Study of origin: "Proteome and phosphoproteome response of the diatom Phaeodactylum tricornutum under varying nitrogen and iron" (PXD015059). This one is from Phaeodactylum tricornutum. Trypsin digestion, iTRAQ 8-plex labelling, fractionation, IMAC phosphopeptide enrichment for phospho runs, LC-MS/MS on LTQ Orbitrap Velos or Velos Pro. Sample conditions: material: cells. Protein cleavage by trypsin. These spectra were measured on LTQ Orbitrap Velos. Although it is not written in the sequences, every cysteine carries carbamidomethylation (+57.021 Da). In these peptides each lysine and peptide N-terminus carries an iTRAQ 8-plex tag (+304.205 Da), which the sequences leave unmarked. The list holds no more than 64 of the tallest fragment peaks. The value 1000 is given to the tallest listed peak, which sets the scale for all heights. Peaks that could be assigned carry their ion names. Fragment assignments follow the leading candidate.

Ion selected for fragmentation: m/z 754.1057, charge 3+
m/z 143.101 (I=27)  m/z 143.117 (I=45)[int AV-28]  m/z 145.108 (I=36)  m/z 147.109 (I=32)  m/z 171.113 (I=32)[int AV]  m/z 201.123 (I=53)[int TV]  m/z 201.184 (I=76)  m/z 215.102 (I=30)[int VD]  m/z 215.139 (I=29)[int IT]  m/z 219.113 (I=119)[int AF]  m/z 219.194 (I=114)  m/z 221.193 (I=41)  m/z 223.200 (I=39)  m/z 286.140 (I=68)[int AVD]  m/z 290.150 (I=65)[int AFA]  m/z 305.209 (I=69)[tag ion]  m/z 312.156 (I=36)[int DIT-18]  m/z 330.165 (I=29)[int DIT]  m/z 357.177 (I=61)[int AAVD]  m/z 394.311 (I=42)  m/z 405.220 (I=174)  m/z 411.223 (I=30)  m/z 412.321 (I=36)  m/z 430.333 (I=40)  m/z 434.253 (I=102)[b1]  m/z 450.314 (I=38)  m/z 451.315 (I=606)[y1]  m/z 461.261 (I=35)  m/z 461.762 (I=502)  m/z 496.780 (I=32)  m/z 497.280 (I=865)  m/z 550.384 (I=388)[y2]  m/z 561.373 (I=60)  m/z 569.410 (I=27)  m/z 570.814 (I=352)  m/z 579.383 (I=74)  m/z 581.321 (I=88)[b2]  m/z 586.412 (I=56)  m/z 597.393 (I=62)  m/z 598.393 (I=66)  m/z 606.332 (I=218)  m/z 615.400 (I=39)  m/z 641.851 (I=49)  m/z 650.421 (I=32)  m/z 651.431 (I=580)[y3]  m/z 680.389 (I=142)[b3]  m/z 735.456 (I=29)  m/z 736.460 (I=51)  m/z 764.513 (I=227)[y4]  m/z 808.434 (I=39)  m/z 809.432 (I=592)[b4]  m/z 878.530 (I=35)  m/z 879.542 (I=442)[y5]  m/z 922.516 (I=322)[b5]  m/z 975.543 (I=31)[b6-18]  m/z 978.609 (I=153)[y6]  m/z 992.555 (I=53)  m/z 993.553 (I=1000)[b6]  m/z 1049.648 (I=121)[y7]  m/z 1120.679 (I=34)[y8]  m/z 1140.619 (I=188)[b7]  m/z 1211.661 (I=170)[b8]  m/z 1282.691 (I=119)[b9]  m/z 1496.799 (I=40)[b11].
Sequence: EFVELAFAAVDITVK
Certainty: confident, 99%
Runners-up: none close
Modified residues: only the fixed ones; Chemical formula: C92[13C]14H170N22[15N]2O29; Calculated mass: 2259.2976 Da; Matched intensity: 64%; Protein match: GDP-mannose 4,6-dehydratase (PTTT1_LOCUS26943, A0A8J9T515); Taxon: Phaeodactylum tricornutum; Precursor neutral mass: 2259.295 Da